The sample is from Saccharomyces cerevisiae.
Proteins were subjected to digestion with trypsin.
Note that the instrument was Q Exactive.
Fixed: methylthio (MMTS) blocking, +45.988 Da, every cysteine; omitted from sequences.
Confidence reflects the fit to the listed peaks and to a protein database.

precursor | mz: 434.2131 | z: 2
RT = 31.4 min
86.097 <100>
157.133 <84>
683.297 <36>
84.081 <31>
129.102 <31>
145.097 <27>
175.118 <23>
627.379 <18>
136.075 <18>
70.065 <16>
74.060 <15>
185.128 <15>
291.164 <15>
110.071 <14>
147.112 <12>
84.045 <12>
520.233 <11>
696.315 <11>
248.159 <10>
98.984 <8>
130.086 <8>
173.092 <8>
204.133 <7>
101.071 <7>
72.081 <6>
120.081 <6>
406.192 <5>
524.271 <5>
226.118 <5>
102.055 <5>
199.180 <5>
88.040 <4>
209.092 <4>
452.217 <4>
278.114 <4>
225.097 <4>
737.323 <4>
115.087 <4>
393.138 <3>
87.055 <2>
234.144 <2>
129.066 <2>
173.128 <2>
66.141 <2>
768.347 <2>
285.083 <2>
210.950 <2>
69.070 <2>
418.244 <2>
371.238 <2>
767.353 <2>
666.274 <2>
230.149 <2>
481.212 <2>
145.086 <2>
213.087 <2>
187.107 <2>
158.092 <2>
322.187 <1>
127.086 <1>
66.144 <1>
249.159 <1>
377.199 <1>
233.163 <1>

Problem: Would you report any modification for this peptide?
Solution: None.

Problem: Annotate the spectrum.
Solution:
* 84.081 = immonium K-NH3
* 86.097 = immonium L/I
* 87.055 = immonium N
* 88.040 = immonium D
* 129.102 = y1-H2O
* 130.086 = y1-NH3
* 136.075 = immonium Y
* 147.112 = y1
* 157.133 = a2
* 185.128 = b2
* 187.107 = y2-NH3
* 204.133 = y2
* 278.114 = int YN
* 291.164 = y3
* 393.138 = int YND
* 406.192 = y4
* 520.233 = y5
* 666.274 = y6-NH3
* 683.297 = y6

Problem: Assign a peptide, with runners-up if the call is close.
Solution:
- AIYNDSGK, probability 99%

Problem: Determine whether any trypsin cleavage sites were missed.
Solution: Count: 0.

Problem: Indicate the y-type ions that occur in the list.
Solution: y1, y2, y3, y4, y5 and y6.

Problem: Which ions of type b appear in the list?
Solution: b2.